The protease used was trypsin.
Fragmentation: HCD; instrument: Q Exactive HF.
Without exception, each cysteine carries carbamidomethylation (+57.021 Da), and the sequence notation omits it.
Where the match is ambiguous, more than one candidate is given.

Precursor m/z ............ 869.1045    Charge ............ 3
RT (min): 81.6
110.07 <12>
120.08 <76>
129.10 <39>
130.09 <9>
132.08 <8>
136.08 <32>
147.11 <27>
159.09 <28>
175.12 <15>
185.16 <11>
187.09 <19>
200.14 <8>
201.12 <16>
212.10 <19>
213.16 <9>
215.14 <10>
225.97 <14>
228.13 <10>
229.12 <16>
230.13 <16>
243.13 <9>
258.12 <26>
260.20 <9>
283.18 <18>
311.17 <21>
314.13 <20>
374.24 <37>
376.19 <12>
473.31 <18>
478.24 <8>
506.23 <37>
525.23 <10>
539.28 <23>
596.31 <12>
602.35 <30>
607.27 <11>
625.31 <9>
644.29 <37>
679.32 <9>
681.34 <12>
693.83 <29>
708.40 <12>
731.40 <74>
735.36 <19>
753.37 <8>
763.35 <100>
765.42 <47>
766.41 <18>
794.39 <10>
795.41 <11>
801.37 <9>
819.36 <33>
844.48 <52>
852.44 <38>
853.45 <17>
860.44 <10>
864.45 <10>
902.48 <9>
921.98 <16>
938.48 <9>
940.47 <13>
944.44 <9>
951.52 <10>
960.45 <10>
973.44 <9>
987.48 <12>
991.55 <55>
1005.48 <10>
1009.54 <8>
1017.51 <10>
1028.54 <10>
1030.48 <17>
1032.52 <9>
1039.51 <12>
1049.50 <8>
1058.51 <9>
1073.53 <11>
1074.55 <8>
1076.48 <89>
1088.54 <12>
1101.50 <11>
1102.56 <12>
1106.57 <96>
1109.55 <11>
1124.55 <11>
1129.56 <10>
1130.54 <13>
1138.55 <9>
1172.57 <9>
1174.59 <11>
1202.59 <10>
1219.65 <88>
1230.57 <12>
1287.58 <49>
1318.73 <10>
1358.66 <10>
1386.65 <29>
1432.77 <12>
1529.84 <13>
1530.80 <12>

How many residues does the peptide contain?
It contains 24 residues.

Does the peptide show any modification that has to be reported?
No, there is none to report.

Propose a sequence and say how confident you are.
AWPDHGVPTDPGGVLDFLEEVNLK
Confidence: high

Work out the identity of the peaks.
763.35: b7 | 1106.57: y9 | 1076.48: b10 | 1219.65: y10 | 120.08: imm(F) | 731.40: y6 | 991.55: y8 | 844.48: y7 | 1287.58: b13 | 765.42: y14 2+ | 129.10: y1-H2O | 644.29: b13 2+ | 506.23: PDHGV internal | 374.24: y3 | 602.35: y5 | 693.83: b14 2+ | 1386.65: b14 | 159.09: imm(W) | 147.11: y1 | 258.12: b2 | 539.28: PGGVLD internal | 311.17: PGGV internal | 314.13: PTD internal | 212.10: PGG internal | 735.36: a7 | 473.31: y4 | 201.12: LD-CO internal | 230.13: a2 | 921.98: y17 2+ | 229.12: LD internal | 1529.84: y14 | 110.07: imm(H) | 1432.77: y13 | 376.19: LDF internal | 1230.57: b12 | 1088.54: y9-H2O | 185.16: VL-CO internal | 1174.59: y22 2+ | 607.27: b5 | 1318.73: y11 | 228.13: NL internal | 215.14: LE-CO internal | 864.45: y16-H2O 2+ | 525.23: PTDPGG internal | 1358.66: a14 | 130.09: y1-NH3 | 243.13: LE internal | 260.20: y2 | 213.16: VL internal | 200.14: NL-CO internal

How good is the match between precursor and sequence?
Referenced to the computed m/z of 869.1026, the error is +2.2 ppm.

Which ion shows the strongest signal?
At m/z 763.35 the ion is b7, which denotes the first 7 residues (AWPDHGV), charge 1+.

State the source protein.
protein-tyrosine-phosphatase (F2P81_002609, A0A6A4TR54), residues 388 to 411 (shared; other genes: 2).